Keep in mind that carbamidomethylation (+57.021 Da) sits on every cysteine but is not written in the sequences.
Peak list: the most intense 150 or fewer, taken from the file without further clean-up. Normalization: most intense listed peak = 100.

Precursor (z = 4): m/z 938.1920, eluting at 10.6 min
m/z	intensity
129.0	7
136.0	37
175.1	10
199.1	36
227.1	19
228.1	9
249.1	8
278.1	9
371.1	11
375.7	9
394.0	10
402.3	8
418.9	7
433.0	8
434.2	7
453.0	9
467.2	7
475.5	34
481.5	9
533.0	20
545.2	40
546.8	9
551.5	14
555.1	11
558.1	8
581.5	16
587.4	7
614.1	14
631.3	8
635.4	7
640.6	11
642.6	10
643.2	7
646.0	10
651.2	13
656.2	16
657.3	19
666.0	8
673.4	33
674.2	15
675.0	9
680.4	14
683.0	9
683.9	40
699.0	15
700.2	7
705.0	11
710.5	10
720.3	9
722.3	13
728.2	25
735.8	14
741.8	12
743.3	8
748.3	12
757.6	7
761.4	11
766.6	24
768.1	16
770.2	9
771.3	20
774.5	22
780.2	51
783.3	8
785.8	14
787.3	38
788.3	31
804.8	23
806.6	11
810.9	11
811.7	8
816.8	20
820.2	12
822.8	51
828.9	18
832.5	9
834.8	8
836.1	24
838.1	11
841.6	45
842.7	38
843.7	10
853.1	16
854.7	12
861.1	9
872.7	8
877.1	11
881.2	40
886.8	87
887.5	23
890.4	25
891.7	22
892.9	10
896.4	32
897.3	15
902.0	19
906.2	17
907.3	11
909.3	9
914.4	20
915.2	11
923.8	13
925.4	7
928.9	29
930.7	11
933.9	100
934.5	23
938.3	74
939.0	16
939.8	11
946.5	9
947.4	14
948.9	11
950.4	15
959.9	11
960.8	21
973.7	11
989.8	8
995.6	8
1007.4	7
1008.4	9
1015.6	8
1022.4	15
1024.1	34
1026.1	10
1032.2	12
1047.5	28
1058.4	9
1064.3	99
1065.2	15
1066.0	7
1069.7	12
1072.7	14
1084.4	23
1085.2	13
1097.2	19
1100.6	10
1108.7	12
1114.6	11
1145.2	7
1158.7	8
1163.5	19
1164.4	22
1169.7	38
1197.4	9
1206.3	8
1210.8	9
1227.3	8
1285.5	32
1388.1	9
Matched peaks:
y1	175.1
y4	545.2
y5	673.4
y6	787.3
y7	950.4
y8	1007.4
y9	1064.3
b2	227.1
b6	748.3
b15(2+)	959.9
b16(2+)	1024.1
b18(2+)	1169.7
b18(3+)	780.2
b20(3+)	841.6
b21(3+)	896.4
a2	199.1
b13(2+) or b19(3+)	822.8
prec-18(4+)	933.9
imm. Y	136.0
y9 M+1	1065.2
Hits:
* LLQQQHQQQQQQQHHQYQQGYGGYNQQQNR	0.99
Modifications: none
Molecular formula: C157H233N57O52
Theoretical neutral mass: 3748.7340 Da
Error: +1.3 ppm
Intensity explained: 28%
Cleavages seen: 13 of 29
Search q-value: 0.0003
Precursor neutral mass: 3748.739 Da
Order taken from the database: Q3-H6, Q7-H15, Y17-Q18, Q19-G20, Q27-N29

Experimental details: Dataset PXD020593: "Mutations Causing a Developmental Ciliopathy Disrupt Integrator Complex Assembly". Species listed for the study: Drosophila melanogaster and Homo sapiens. Protein digestion was performed with trypsin. Spectra were acquired on Orbitrap Fusion. Fragment masses are of low resolution, good to about 0.5 m/z.